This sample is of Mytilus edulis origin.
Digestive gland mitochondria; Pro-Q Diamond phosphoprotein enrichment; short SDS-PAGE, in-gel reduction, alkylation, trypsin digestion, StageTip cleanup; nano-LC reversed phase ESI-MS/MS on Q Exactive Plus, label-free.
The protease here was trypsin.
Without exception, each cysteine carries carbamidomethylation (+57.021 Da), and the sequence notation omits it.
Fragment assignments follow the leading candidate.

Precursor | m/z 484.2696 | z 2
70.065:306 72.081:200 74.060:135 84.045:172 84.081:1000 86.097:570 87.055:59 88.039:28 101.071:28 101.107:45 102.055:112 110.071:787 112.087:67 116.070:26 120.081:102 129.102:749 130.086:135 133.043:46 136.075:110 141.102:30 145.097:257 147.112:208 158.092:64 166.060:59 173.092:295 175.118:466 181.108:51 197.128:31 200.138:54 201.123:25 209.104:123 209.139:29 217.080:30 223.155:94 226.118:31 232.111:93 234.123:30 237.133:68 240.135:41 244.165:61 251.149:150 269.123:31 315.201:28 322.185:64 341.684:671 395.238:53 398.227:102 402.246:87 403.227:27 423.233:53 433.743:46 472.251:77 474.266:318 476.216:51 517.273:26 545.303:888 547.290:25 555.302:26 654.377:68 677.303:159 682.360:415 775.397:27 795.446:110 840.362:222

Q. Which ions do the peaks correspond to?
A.
175.118 → y1 +R
403.227 → y3 +VE
474.266 → y4 +A
545.303 → y5 +A
682.360 → y6 +H
341.684 → y6++
795.446 → y7 +L
398.227 → y7++
433.743 → y8++ +A
173.092 → b2 +TA
423.233 → b4 +LH
158.092 → y1-NH3
74.060 → a1
145.097 → a2
395.238 → a4
181.108 → HA-CO internal
209.104 → HA internal
223.155 → LH-CO internal
251.149 → LH internal
322.185 → ALH internal
72.081 → Imm-V
84.045 → Imm-E-H2O
86.097 → Imm-L/I
102.055 → Imm-E
110.071 → Imm-H
112.087 → Imm-R-NH3

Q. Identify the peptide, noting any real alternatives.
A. TALHAAVER
Chance of being right: 99%
Looks chimeric with: KYCDLNR, charge 2, m/z 484.73; its peaks: y3 402.246, y4 517.273, y5 677.303, y6 840.362